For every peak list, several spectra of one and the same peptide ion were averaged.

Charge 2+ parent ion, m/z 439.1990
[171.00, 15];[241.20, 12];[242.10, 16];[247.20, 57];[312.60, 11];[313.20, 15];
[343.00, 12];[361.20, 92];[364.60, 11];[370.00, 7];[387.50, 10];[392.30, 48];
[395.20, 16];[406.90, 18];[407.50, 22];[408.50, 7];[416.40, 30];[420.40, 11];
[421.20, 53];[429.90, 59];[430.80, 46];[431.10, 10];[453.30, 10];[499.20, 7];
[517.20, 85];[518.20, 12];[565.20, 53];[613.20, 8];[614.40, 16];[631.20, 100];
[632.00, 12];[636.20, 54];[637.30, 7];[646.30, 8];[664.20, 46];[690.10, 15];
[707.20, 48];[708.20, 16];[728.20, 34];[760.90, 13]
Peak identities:
  631.20 b7
  361.20 y3
  517.20 b6
  429.90 precursor-H2O++
  247.20 y2
  636.20 y6
  565.20 y5
  707.20 y7
  728.20 b8
  708.20 y7 iso1
  242.10 b3
  313.20 b4
  171.00 b2
  343.00 y3-H2O
  518.20 b6 iso1
  613.20 b7-H2O
  370.00 b5
  499.20 b6-H2O
  637.30 y6 iso1
Leading candidate: AVAAGM[Oxidation]NPM
Confidence: 0.99
Elemental formula: C35H60N10O12S2 | Calculated mass: 876.3834 Da | Intensity explained: 62% | Backbone bonds with an ion: 7 of 8 | Protein match: Chaperonin GroEL (groEL, P0A6F5) | Location: 106-114 | Taxon: Escherichia coli | Stretches of unproven order: A1-V2

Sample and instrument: Sample organism: Escherichia coli. Peptides were fragmented with CID. Expect fragment mass errors of up to 0.5 m/z.